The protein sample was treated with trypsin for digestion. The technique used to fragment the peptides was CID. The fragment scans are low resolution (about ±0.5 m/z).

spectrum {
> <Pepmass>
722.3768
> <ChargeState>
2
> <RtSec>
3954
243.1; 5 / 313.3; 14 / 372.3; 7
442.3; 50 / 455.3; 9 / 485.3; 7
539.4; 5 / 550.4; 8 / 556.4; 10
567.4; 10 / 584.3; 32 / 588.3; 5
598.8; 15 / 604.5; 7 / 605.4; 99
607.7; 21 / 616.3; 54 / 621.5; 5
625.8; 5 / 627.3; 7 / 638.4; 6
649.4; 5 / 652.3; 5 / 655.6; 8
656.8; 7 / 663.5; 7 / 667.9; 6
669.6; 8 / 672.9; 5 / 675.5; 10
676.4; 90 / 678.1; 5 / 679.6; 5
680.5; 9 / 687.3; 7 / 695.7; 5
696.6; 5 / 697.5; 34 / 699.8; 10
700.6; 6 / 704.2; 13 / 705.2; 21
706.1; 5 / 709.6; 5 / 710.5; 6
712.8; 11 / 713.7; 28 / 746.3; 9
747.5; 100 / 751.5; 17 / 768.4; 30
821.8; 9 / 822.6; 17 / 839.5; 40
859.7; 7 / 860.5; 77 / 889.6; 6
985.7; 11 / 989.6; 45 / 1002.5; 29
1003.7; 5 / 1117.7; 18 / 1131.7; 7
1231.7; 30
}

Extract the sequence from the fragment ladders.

With m/z 722.3768 and charge 2+, the precursor has a neutral mass of 1442.739 Da.

y series, read from the C-terminus, starting from water plus a proton (19.018):
y2 313.3: +294.3 = a gap (could be F + F, or F + M(+15.99), or M + Y, or M(+15.99) + M(+15.99), in either order)
y3 442.3: +129.0 = E
y4 605.4: +163.1 = Y
y5 676.4: +71.0 = A
y6 747.5: +71.1 = A
y7 860.5: +113.0 = L/I
y8 989.6: +129.1 = E
y9 1117.7: +128.1 = K/Q
y10 1231.7: +114.0 = N
MH+ - last y ion: 212.0 = a gap (could be D + P, or L/I + V, in either order)

b ions read from the N-terminal end; the starting point is a proton (1.007):
b 455.3: +454.3 = an open gap
b 584.3: +129.0 = E
b 697.5: +113.2 = L/I
b 768.4: +70.9 = A
b 839.5: +71.1 = A
b 1002.5: +163.0 = Y
b 1131.7: +129.2 = E
The last b ion falls 294.0 short of MH+ minus water, which corresponds to a gap (could be F + F, or F + M(+15.99), or M + Y, or M(+15.99) + M(+15.99), in either order)

Together the steps give {212.0}N(K/Q)ELAAYE{294.3}, with each open stretch written as its mass. Each L may be isoleucine.

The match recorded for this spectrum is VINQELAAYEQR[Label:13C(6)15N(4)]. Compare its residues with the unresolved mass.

VI accounts for the 212.0 gap (calc. 212.152).
QR[Label:13C(6)15N(4)] accounts for the 294.3 gap (calc. 294.168).
Total: 1442.739 Da calculated, 1442.739 Da from the precursor.

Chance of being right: 99%
Peak assignments:
313.3: y2
442.3: y3
605.4: y4
676.4: y5
747.5: y6
860.5: y7
989.6: y8
1117.7: y9
1231.7: y10
616.3: y10++
672.9: y11++
455.3: b4
584.3: b5
697.5: b6
768.4: b7
839.5: b8
1002.5: b9
1131.7: b10
588.3: y4-NH3
550.4: y9-H2O++
567.4: b5-NH3
679.6: b6-H2O
680.5: b6-NH3
751.5: b7-NH3
985.7: b9-NH3
556.4: a5
713.7: precursor-H2O++